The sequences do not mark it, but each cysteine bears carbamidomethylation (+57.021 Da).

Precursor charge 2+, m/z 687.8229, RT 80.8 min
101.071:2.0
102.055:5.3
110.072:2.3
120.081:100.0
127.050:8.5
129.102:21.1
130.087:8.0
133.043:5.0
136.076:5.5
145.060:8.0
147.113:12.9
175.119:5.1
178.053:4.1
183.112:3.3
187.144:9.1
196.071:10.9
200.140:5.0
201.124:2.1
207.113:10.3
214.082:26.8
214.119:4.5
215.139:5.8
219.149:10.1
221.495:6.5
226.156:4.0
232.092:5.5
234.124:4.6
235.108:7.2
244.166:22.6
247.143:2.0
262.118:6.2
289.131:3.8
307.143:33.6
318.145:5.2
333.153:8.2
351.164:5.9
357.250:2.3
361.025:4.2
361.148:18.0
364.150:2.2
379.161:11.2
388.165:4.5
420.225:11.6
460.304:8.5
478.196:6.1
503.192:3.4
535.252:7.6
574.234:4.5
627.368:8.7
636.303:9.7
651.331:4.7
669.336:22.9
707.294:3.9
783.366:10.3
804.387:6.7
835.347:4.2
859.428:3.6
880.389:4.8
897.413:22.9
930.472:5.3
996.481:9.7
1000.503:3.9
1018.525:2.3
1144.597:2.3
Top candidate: [Carbamyl]-TSFVNFTDICK
Chance of being right: 99%
Theoretical neutral mass: 1373.6286 Da | Mass error: +2.0 ppm | Bonds covered: 10 of 10 | Organism: Homo sapiens | Neutral mass: 1373.631 Da | Residues the ladder does not order: none
Ions assigned:
120.081: imm F
307.143: y2
214.082: b2-H2O
897.413: y7
129.102: y1-H2O
361.148: b3-H2O
147.113: y1
420.225: y3
379.161: b3
783.366: y6
207.113: internal-SF-CO
219.149: internal-FV-CO
636.303: y5
996.481: y8
130.087: y1-NH3
145.060: b1
535.252: y4
235.108: internal-SF
262.118: internal-NF
478.196: internal-NFTD
351.164: a3
232.092: b2
133.043: imm C(cam)
880.389: y7-NH3
234.124: internal-NF-CO
214.119: internal-VN
289.131: y2-H2O
364.150: internal-FTD
247.143: internal-FV

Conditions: Material from Homo sapiens was analysed. Recorded for this sample: material: colon tissue; method: LC-MS/MS, Q Exactive HF. Proteolysis was carried out with trypsin. Fragmentation by HCD.